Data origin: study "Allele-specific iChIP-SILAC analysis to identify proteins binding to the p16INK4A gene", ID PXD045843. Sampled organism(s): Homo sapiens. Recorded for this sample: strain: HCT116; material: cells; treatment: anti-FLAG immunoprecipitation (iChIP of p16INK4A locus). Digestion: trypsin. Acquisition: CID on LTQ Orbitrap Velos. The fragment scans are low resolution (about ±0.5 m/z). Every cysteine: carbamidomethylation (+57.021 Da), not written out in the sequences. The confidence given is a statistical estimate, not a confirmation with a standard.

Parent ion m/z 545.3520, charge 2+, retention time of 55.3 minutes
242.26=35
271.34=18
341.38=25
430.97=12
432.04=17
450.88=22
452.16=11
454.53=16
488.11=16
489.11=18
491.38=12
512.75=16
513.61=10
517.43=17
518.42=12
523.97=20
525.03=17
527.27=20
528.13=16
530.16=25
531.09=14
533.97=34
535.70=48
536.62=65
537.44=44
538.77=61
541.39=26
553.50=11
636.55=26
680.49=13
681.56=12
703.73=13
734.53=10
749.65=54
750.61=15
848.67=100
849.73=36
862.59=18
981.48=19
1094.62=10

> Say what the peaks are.
y5 (537.44); y6 (636.55); y7 (749.65); y8 (848.67); y9(2+) (489.11); b2 (242.26); b3 (341.38); b4 (454.53); b5 (553.50); precursor-H2O(2+) (536.62); y7 M+1 (750.61); y8 M+1 (849.73)

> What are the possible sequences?
LQVLVGDVLK[Label:13C(6)] 0.99

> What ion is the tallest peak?
The peak at m/z 848.67 is y8: the last 8 residues (VLVGDVLK), charge 1+.

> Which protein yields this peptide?
Dimethyladenosine transferase (DIMT1, Q9UNQ2), residues 107 to 116.

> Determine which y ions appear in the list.
y5, y6, y7, y8 and y9.

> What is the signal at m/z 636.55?
m/z 636.55 is labelled y6, which refers to the last 6 residues (VGDVLK), charge 1+.